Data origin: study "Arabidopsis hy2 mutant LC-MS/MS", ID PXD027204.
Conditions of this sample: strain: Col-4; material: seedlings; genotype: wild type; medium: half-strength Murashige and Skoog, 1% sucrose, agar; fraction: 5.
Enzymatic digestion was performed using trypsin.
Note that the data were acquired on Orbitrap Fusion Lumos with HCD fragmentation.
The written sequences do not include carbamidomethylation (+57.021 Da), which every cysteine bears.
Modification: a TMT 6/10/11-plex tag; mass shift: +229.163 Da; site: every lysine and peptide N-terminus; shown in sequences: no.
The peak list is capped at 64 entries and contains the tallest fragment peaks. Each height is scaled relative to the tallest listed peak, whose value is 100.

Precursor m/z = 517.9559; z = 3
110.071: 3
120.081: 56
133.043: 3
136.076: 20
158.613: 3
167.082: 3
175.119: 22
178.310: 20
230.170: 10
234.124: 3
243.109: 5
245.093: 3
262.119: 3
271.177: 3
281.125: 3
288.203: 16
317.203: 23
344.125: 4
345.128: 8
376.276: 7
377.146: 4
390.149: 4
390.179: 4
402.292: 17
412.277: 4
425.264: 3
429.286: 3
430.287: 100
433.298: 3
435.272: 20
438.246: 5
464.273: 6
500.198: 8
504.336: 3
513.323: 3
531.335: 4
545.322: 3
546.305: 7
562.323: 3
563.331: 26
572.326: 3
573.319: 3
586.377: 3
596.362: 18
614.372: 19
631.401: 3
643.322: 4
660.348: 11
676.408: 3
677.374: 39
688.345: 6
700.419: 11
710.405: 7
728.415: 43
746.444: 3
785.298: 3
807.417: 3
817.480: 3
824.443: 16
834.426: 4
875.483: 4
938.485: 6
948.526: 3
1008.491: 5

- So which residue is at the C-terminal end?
  Arginine (R)

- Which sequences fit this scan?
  {"SLPSNFNQFIR": "near certain"}

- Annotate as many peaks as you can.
  y1 175.119
y2 288.203
y3 435.272
y4 563.331
y5 677.374
y6 824.443
y7 938.485
b1 317.203
b2 430.287
b4 614.372
b5 728.415
b6 875.483
y2-NH3 271.177
y4-H2O 545.322
y4-NH3 546.305
y5-NH3 660.348
y6-NH3 807.417
y8-NH3 1008.491
b2-H2O 412.277
b4-H2O 596.362
b5-H2O 710.405
a2 402.292
a4 586.377
a5 700.419
int(NF-CO) 234.124
int(NQ) 243.109
int(NF) 262.119
int(FNQ) 390.179
immonium F 120.081
cleaved tag 230.170

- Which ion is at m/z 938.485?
  m/z 938.485 is y7: the last 7 residues (NFNQFIR), charge 1+.